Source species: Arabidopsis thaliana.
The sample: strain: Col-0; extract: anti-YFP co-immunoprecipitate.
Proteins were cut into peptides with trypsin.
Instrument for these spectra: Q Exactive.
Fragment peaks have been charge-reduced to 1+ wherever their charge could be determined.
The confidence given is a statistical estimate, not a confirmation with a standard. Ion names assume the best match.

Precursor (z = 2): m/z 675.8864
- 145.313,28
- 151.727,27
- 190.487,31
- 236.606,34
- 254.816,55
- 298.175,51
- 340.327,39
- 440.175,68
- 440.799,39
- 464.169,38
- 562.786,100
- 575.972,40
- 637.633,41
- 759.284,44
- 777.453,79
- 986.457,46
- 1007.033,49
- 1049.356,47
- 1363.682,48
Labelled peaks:
y7	777.453
b3	298.175
Proposed peptide: TPVLYPLSYGLK (60%) or another sequence or form (40%)